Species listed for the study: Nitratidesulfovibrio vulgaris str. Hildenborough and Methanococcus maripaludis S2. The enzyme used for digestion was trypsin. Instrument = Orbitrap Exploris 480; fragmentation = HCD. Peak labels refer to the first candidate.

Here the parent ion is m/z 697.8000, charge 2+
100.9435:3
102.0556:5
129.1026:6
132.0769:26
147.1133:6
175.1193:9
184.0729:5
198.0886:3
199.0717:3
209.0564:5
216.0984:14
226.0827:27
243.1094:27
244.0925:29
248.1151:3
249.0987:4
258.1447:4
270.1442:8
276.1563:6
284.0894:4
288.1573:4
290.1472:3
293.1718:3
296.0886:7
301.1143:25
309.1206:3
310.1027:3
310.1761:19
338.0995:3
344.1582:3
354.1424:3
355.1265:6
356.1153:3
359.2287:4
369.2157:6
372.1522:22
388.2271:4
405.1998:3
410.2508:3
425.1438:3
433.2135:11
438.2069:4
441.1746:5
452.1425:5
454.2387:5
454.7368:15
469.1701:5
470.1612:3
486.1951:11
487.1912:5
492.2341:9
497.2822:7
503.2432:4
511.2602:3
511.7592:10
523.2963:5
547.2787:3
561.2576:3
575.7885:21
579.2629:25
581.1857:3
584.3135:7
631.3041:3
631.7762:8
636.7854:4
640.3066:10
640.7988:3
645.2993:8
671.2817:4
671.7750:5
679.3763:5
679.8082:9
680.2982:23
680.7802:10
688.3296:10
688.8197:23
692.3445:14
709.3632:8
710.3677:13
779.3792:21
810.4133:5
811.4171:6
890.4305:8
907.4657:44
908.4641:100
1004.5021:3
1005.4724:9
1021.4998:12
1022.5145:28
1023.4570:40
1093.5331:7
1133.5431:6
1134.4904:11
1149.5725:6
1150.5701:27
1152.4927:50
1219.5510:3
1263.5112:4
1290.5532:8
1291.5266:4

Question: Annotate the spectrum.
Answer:
* 147.1133 = y1+ +K
* 276.1563 = y2+ +E
* 405.1998 = y3+ +E
* 492.2341 = y4+ +S
* 579.2629 = y5+ +S
* 692.3445 = y6+ +L
* 779.3792 = y7+ +S
* 1023.4570 = y9+ +DE
* 1152.4927 = y10+ +E
* 243.1094 = b2+ +NQ
* 372.1522 = b3+ +E
* 129.1026 = y1-H2O+
* 258.1447 = y2-H2O+
* 561.2576 = y5-H2O+
* 1134.4904 = y10-H2O+
* 631.7762 = y11-H2O++
* 226.0827 = b2-NH3+
* 354.1424 = b3-H2O+
* 355.1265 = b3-NH3+
* 469.1701 = b4-H2O+
* 344.1582 = a3+
* 270.1442 = int SLS-H2O
* 288.1573 = int SLS
* 102.0556 = Imm-E

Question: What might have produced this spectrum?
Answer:
1) NQEDESLSSEEK (secure)
Likely interfering peptide: NEGANPTGSFKDR [z=2] - y1+ 175.1193, b2+ 244.0925, y2+ 290.1472, b3+ 301.1143, b5+ 486.1951, y6+ 709.3632, y7+ 810.4133, y8+ 907.4657, y11+ 1149.5725